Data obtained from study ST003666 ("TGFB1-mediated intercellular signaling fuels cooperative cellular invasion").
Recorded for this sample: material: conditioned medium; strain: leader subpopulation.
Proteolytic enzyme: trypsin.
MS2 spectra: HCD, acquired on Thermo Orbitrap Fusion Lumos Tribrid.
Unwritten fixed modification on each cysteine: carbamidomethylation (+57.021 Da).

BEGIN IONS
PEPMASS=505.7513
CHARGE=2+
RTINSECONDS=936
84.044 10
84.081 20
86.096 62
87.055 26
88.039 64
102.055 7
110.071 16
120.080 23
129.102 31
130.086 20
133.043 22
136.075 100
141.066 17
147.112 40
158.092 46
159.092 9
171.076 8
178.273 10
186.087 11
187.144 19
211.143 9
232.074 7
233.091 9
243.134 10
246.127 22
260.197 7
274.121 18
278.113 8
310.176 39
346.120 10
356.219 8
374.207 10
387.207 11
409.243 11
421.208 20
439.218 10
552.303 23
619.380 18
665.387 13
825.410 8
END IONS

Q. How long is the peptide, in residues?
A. It has 8 residues.

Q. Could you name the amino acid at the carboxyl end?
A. K = lysine.

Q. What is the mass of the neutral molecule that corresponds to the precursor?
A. That works out to 1009.488 Da: (m/z − 1.00728) × 2.

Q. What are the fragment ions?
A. y1 (147.112), y2 (310.176), y3 (439.218), y4 (552.303), y5 (665.387), y6 (825.410), b2 (186.087), b3 (346.120), y1-H2O (129.102), y1-NH3 (130.086), y3-H2O (421.208), a1 (87.055), a2 (158.092), int. AC (232.074), int. LE (243.134), int. CI-CO (246.127), int. CI (274.121), int. ILE (356.219), int. CIL (387.207), imm. E-H2O (84.044), imm. K-NH3 (84.081), imm. L/I (86.096), imm. E (102.055), imm. C(cam) (133.043), imm. Y (136.075)

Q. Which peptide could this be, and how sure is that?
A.
1. NACILEYK - firm

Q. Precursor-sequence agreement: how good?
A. The m/z calculates to 505.7524, so the error is -2.2 ppm.

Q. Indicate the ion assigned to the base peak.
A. At m/z 136.075: imm. Y, corresponding to the immonium ion of tyrosine.